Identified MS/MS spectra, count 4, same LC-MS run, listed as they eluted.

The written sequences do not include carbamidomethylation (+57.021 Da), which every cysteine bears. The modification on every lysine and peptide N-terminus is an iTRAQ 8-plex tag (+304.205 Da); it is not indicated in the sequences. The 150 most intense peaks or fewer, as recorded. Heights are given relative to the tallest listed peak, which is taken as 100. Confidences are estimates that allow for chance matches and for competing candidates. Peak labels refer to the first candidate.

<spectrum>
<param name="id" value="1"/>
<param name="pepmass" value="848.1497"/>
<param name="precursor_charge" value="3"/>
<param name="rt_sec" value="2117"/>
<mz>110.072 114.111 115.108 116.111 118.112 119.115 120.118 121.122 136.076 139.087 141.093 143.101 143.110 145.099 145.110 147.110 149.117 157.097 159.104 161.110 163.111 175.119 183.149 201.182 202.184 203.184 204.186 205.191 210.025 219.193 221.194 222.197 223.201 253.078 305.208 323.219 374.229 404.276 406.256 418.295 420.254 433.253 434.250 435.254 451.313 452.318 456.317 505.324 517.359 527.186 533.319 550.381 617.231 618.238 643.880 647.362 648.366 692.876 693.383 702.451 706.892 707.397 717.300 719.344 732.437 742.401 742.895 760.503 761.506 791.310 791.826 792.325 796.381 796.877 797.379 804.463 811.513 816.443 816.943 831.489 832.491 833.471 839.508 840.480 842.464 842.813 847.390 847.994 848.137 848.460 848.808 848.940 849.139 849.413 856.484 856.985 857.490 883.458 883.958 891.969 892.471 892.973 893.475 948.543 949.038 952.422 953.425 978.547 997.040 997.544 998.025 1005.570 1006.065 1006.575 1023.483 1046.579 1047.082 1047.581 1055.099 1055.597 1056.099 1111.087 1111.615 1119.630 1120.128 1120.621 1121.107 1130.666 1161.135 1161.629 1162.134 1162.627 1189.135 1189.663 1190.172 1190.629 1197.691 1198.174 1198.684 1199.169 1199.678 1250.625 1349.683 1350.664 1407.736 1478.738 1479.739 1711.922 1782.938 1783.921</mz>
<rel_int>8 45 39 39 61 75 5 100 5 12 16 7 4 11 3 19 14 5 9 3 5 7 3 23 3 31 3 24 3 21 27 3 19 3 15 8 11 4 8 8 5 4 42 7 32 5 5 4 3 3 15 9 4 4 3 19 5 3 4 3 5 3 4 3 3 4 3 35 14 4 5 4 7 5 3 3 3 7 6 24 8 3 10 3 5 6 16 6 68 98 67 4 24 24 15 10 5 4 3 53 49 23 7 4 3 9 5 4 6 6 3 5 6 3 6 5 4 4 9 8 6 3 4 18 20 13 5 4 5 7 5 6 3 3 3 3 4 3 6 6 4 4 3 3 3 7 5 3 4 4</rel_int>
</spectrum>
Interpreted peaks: 451.313: y1 +K, 550.381: y2 +V, 1130.666: y8, 643.880: y9++ +R, 856.484: y14++, 948.543: y16++ +LA, 1005.570: y17++ +N, 1055.099: y18++ +V, 434.250: b1 +E, 533.319: b2 +V, 647.362: b3 +N, 831.489: b5 +LA, 706.892: b11++, 1782.938: b15, 891.969: b15++, 997.040: b17++ +PI, 1046.579: b18++ +V, 883.458: b15-NH3++, 406.256: a1, 505.324: a2, 842.464: p-NH3+++, 114.111: tag reporter, 115.108: tag reporter, 116.111: tag reporter, 118.112: tag reporter, 119.115: tag reporter, 120.118: tag reporter, 121.122: tag reporter, 435.254: b1 isotope, 452.318: y1 isotope, 648.366: b3 isotope, 707.397: b11++ isotope, 832.491: b5 isotope, 856.985: y14++ isotope, 857.490: y14++ 2nd isotope, 883.958: b15-NH3++ isotope, 892.471: b15++ isotope, 892.973: b15++ 2nd isotope, 893.475: b15++ 3rd isotope, 949.038: y16++ isotope, 997.544: b17++ isotope, 1006.065: y17++ isotope, 1006.575: y17++ 2nd isotope, 1047.082: b18++ isotope, 1047.581: b18++ 2nd isotope, 1055.597: y18++ isotope, 1056.099: y18++ 2nd isotope
Peptide call: EVNLAPAGAERPSADPIVK (prob. 99%)

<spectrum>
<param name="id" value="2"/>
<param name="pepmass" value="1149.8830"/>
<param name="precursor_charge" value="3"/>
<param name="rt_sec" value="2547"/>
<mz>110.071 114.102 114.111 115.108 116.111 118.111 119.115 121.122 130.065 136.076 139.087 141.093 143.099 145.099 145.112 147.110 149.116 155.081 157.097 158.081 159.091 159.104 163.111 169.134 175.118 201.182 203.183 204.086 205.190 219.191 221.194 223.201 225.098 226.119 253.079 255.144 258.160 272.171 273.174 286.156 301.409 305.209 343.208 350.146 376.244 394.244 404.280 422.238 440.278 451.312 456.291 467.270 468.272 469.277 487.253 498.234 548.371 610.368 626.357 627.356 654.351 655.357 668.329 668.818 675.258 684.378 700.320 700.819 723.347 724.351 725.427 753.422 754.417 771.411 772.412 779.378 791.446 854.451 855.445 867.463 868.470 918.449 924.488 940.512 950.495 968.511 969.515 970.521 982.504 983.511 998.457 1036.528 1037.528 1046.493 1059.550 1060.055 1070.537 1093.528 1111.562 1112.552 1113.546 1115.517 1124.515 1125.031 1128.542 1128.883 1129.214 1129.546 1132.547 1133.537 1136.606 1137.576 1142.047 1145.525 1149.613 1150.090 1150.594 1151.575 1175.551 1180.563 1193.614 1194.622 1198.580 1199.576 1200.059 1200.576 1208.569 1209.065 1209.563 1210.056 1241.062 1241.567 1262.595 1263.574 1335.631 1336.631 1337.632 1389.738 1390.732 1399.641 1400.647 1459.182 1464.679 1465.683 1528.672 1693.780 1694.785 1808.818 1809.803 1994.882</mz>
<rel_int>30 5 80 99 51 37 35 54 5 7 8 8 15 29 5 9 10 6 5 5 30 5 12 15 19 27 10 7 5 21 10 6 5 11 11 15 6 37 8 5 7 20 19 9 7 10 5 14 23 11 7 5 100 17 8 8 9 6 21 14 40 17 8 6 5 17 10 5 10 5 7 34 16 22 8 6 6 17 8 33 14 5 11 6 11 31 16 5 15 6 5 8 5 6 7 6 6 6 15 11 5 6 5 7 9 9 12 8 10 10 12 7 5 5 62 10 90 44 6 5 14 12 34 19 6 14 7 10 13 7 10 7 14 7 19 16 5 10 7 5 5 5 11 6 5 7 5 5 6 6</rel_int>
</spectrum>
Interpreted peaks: 175.118: y1 +R, 272.171: y2 +P, 343.208: y3 +A, 456.291: y4 +L, 684.378: y7 +GGN, 771.411: y8 +S, 918.449: y9 +M[+15.9949], 1046.493: y10 +Q, 1175.551: y11 +E, 1262.595: y12 +S, 1399.641: y13 +H, 700.320: y13++, 1528.672: y14 +E, 468.272: b1 +Y, 654.351: b2 +W, 753.422: b3 +V, 867.463: b4 +N, 968.511: b5 +T, 1136.606: b7 +PA, 1193.614: b8 +G, 1389.738: b10 +PV, 1093.528: b16++, 255.144: y2-NH3, 854.451: y9-CH4SO, 982.504: y10-CH4SO, 1198.580: y12-CH4SO, 1335.631: y13-CH4SO, 1464.679: y14-CH4SO, 1693.780: y16-CH4SO, 1808.818: y17-CH4SO, 1994.882: y18-CH4SO, 950.495: b5-H2O, 1128.542: b17-NH3++, 440.278: a1, 626.357: a2, 725.427: a3, 940.512: a5, 155.081: internal GP, 225.098: internal HS, 226.119: internal PAG, 258.160: internal WV-CO, 286.156: internal WV, 422.238: internal PAGPV, 498.234: internal PVWD, 110.071: Imm-H, 136.076: Imm-Y, 159.091: Imm-W, 305.209: tag ion, 114.102: tag reporter, 114.111: tag reporter, 115.108: tag reporter, 116.111: tag reporter, 118.111: tag reporter, 119.115: tag reporter, 121.122: tag reporter, 273.174: y2 isotope, 469.277: b1 isotope, 627.356: a2 isotope, 655.357: b2 isotope, 700.819: y13++ isotope, 772.412: y8 isotope, 868.470: b4 isotope, 969.515: b5 isotope, 970.521: b5 2nd isotope, 983.511: y10-CH4SO isotope, 1194.622: b8 isotope, 1199.576: y12-CH4SO isotope, 1200.576: y12-CH4SO 2nd isotope, 1336.631: y13-CH4SO isotope, 1337.632: y13-CH4SO 2nd isotope, 1390.732: b10 isotope, 1400.647: y13 isotope, 1465.683: y14-CH4SO isotope, 1694.785: y16-CH4SO isotope
Peptide call: YWVNTPAGPVWDTQEHSEQM[+15.9949]SGGNLAPR (prob. 99%)

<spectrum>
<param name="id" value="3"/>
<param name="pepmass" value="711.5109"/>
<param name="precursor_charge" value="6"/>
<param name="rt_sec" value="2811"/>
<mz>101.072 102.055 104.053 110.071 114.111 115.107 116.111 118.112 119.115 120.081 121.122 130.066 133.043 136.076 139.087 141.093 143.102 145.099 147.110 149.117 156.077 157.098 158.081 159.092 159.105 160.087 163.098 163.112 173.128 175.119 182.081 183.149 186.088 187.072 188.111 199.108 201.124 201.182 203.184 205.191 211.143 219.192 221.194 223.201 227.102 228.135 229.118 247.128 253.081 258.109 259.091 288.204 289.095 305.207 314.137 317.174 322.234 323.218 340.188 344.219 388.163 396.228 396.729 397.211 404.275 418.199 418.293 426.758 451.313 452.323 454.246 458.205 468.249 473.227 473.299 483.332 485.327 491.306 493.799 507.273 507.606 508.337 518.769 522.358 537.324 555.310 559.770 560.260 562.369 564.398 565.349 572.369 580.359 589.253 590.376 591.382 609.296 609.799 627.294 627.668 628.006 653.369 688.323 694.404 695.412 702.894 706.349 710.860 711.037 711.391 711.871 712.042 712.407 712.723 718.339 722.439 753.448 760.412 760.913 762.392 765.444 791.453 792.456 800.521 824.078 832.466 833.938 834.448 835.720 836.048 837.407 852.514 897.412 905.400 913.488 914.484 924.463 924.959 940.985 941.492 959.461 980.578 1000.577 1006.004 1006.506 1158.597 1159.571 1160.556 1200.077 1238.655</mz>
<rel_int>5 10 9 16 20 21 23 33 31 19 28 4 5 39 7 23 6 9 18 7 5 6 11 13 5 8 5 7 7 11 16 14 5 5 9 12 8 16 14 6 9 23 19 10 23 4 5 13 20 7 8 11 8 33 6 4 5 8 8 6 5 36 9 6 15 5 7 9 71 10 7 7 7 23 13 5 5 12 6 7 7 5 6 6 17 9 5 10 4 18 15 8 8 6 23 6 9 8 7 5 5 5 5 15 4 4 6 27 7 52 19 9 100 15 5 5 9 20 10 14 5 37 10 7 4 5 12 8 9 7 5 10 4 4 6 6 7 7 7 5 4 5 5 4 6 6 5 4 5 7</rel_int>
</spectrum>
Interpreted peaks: 451.313: y1 +K, 508.337: y2 +G, 565.349: y3 +G, 694.404: y4 +E, 791.453: y5 +P, 396.228: y5++, 404.275: b1 +V, 491.306: b2 +S, 590.376: b3 +V, 800.521: b5 +PI, 924.463: b14++, 1000.577: y8-H2O, 473.299: b2-H2O, 572.369: b3-H2O, 289.095: internal CAG, 388.163: internal CAGV, 627.294: internal PIVSDD, 101.072: Imm-Q, 102.055: Imm-E, 104.053: Imm-M, 133.043: Imm-C(cam), 136.076: Imm-Y, 114.111: tag reporter, 115.107: tag reporter, 116.111: tag reporter, 118.112: tag reporter, 119.115: tag reporter, 121.122: tag reporter, 396.729: y5++ isotope, 591.382: b3 isotope, 695.412: y4 isotope, 792.456: y5 isotope, 924.959: b14++ isotope
Peptide call: VSVPIVSDDECRDAYGQSDIEDSMICAGVPEGGK (prob. 90%)

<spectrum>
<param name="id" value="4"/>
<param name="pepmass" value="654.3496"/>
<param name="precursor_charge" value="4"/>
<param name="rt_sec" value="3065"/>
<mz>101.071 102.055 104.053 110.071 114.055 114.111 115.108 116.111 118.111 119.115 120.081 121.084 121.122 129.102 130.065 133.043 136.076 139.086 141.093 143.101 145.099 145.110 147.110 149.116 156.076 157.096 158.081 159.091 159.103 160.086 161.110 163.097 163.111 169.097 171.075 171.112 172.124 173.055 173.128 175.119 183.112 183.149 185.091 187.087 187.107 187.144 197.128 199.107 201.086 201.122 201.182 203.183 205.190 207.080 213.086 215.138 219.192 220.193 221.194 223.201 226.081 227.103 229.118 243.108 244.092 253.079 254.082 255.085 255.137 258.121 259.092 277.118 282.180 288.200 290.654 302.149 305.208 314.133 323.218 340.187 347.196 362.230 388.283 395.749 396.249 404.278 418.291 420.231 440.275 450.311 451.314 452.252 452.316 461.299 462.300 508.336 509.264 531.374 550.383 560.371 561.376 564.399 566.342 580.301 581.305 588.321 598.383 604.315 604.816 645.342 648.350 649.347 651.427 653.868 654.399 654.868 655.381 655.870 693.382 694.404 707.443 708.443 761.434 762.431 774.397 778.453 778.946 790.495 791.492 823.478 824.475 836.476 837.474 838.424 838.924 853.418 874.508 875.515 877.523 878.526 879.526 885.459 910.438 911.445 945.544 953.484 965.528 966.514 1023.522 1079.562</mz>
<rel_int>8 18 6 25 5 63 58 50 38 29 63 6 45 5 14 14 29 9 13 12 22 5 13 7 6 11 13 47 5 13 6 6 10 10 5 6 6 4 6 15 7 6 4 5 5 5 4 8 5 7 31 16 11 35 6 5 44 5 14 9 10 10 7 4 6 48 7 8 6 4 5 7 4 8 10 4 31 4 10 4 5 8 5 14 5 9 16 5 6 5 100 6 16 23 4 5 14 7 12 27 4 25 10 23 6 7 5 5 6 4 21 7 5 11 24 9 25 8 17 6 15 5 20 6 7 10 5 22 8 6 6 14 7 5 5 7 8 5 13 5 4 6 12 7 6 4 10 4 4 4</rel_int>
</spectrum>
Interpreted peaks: 451.314: y1 +K, 564.399: y2 +L, 790.495: y4 +PE, 395.749: y4++, 877.523: y5 +S, 452.252: b1 +M[+15.9949], 509.264: b2 +G, 580.301: b3 +A, 693.382: b4 +I, 853.418: b5 +C, 910.438: b6 +G, 1023.522: b7 +L, 314.133: internal SPE, 102.055: Imm-E, 104.053: Imm-M, 133.043: Imm-C(cam), 159.091: Imm-W, 305.208: tag ion, 114.111: tag reporter, 115.108: tag reporter, 116.111: tag reporter, 118.111: tag reporter, 119.115: tag reporter, 121.122: tag reporter, 396.249: y4++ isotope, 452.316: y1 isotope, 581.305: b3 isotope, 791.492: y4 isotope, 878.526: y5 isotope, 879.526: y5 2nd isotope, 911.445: b6 isotope
Peptide call: M[+15.9949]GAICGLDGSVWAVSPELK (prob. 99%)

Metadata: This sample is of Penaeus vannamei origin. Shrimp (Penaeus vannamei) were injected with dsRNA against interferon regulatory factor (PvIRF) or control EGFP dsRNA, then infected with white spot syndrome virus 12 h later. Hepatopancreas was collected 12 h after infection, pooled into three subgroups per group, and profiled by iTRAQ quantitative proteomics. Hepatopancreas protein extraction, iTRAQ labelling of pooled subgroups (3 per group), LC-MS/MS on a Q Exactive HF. Sample conditions: material: hepatopancreas; treatment: white spot syndrome virus infection; time: 12 h post infection. For digestion, trypsin was used. Note that the instrument was Q Exactive HF.